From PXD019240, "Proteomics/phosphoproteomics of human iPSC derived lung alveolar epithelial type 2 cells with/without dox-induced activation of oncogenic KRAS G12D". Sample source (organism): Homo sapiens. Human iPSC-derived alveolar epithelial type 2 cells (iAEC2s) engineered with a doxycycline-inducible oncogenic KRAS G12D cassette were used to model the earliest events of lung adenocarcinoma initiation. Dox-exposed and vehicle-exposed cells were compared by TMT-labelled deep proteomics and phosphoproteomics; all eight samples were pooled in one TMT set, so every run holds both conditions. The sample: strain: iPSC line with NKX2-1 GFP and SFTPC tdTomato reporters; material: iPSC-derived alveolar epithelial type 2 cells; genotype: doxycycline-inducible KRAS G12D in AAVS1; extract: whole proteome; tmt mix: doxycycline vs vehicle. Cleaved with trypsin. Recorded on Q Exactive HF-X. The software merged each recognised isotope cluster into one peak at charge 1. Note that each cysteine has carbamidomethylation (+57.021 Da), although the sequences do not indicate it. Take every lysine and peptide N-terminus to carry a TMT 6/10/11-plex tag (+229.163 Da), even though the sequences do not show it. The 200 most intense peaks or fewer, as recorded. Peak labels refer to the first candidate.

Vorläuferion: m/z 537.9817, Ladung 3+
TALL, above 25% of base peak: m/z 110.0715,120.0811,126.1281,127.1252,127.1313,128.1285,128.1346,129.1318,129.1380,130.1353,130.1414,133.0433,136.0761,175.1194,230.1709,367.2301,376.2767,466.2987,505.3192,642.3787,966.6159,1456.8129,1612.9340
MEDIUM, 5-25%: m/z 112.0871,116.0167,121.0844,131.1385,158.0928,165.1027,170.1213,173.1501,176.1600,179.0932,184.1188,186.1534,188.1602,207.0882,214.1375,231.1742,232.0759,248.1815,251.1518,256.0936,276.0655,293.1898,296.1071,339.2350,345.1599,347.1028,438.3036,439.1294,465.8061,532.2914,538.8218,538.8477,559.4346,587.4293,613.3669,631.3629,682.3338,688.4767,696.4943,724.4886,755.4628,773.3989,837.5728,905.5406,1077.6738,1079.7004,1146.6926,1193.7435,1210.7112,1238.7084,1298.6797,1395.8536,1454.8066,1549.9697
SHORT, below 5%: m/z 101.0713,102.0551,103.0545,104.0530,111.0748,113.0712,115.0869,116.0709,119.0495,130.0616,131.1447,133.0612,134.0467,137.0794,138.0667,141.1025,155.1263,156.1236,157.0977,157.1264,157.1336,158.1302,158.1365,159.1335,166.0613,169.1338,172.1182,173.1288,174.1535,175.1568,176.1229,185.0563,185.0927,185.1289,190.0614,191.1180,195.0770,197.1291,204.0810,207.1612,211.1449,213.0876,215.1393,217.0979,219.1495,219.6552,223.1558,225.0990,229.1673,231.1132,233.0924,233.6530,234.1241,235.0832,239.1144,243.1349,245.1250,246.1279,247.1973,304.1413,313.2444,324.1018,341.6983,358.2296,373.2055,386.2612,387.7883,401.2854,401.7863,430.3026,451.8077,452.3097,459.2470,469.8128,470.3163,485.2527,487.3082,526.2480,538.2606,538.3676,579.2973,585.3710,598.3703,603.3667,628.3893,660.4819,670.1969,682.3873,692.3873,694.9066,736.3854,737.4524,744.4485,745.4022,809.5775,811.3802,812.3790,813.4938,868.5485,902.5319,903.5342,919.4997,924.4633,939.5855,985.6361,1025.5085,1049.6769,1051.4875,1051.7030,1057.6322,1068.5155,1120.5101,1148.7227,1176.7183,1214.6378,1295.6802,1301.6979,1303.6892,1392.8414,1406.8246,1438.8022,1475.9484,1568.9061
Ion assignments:
175.12 → y1
682.33 → y5
811.38 → y6
924.46 → y7
1025.51 → y8
587.43 → b1
688.48 → b2
401.29 → b3^2+
465.81 → b4^2+
1077.67 → b5
158.09 → y1-NH3
245.13 → y2-NH3
559.43 → a1
660.48 → a2
1049.68 → a5
102.06 → imm(E)
112.09 → imm(R-NH3)
120.08 → imm(F)
133.04 → imm(C(cam))
230.17 → cleaved tag
126.13 → reporter
127.13 → reporter
127.13 → reporter
128.13 → reporter
128.13 → reporter
129.13 → reporter
129.14 → reporter
130.14 → reporter
130.14 → reporter
131.14 → reporter
131.14 → reporter
121.08 → imm(F) 13C
134.05 → imm(C(cam)) 13C
176.12 → y1 13C
231.17 → cleaved tag 13C
What it could be:
- KTLEFCLSR | 90%
Formula: C66[13C]8H124N16[15N]2O19S | Mass error: +0.8 ppm | Bonds covered: 6 of 8 | Protein: La-related protein 4B (LARP4B, Q92615) | Residues whose order the peaks leave open: C6-S8